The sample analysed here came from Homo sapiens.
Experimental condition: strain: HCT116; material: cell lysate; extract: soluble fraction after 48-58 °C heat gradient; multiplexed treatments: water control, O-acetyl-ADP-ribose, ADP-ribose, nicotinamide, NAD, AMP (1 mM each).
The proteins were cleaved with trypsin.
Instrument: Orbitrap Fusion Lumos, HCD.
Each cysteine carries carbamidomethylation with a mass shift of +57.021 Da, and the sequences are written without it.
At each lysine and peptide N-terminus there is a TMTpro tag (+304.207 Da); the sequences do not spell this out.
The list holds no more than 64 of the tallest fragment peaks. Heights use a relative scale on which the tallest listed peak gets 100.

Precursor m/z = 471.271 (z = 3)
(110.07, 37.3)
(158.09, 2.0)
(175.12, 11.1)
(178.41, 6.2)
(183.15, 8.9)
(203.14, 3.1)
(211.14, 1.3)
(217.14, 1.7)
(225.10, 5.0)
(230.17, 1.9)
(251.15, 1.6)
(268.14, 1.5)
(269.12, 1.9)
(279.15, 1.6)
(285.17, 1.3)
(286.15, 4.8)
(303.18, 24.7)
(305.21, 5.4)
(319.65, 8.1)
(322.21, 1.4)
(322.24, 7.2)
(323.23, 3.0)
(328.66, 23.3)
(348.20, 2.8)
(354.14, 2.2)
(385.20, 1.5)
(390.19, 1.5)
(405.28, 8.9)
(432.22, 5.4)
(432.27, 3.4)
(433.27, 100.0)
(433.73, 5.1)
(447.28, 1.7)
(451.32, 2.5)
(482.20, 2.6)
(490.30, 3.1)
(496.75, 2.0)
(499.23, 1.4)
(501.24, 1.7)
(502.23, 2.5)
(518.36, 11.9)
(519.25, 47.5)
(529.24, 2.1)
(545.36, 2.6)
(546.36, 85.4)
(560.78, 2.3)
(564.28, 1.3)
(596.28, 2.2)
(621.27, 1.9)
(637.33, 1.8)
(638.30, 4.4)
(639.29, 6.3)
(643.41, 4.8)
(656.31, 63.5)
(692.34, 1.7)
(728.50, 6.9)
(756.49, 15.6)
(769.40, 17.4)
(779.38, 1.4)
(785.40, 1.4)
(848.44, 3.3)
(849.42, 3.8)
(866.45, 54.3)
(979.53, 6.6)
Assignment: QIPIHSEQR - 0.99
PTMs: only the fixed ones; Formula: C55[13C]7H103N17[15N]2O18; Calculated monoisotopic mass: 1410.7904 Da; Share of listed intensity explained: 91%; Backbone bonds with an ion: 8 of 8; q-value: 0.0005; Peptide ends: one end was not made by the enzyme
Identified fragments: b1 = 433.27 | b2 = 546.36 | y5 = 656.31 | y7 = 866.45 | y4 = 519.25 | imm H = 110.07 | y2 = 303.18 | y5 2+ = 328.66 | y6 = 769.40 | b4 = 756.49 | a2 = 518.36 | y1 = 175.12 | int. IP-CO = 183.15 | a1 = 405.28 | y5-H2O 2+ = 319.65 | a4 = 728.50 | y8 = 979.53 | y5-NH3 = 639.29 | y3 = 432.22 | intact tag = 305.21 | y7 2+ = 433.73 | int. HS = 225.10 | y2-NH3 = 286.15 | b3 = 643.41 | y5-H2O = 638.30 | y7-NH3 = 849.42 | y7-H2O = 848.44 | int. PIH = 348.20 | int. HSEQ = 482.20 | y4-NH3 = 502.23 | int. HSE = 354.14 | y1-NH3 = 158.09 | y4-H2O = 501.24 | int. PIHSEQ = 692.34 | b5 2+ = 447.28 | int. IH = 251.15 | y6 2+ = 385.20 | int. PIHSE = 564.28 | y2-H2O = 285.17 | int. IP = 211.14